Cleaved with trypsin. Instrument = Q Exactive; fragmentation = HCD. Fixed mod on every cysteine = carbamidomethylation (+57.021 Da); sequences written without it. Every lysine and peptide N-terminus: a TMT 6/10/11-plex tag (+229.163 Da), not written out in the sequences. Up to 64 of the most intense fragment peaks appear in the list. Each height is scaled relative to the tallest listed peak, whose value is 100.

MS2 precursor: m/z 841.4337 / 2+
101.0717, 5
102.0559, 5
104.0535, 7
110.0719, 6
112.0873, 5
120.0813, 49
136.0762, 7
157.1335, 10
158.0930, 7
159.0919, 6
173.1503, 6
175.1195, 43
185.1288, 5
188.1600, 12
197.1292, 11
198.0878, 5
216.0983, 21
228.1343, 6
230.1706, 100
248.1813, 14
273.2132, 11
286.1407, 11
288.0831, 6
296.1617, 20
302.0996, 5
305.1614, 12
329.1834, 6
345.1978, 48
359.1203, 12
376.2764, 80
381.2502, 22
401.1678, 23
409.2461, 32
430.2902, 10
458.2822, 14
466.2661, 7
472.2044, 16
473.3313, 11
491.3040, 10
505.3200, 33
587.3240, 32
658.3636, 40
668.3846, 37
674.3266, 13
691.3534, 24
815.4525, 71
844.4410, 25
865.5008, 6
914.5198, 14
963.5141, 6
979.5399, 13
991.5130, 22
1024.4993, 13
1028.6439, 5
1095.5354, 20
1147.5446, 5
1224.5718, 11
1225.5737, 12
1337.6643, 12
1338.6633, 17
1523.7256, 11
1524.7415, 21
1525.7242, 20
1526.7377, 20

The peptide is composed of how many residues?
13 residues in total.

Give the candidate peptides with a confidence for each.
DLEAWFPGSGAFR (confidence 0.99)

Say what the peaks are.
[(102.0559, "imm. E"), (112.0873, "imm. R-NH3"), (120.0813, "imm. F"), (158.0930, "y1-NH3"), (159.0919, "imm. W"), (175.1195, "y1"), (198.0878, "SGA-H2O internal"), (216.0983, "SGA internal"), (230.1706, "tag ion"), (305.1614, "y2-NH3"), (345.1978, "b1"), (430.2902, "a2"), (458.2822, "b2"), (587.3240, "b3"), (658.3636, "b4"), (674.3266, "y7-NH3"), (691.3534, "y7"), (844.4410, "b5"), (963.5141, "a6"), (991.5130, "b6"), (1024.4993, "y9"), (1095.5354, "y10"), (1224.5718, "y11"), (1225.5737, "y11 isotope"), (1337.6643, "y12"), (1338.6633, "y12 isotope")]

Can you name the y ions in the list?
y1, y7, y9, y10, y11 and y12.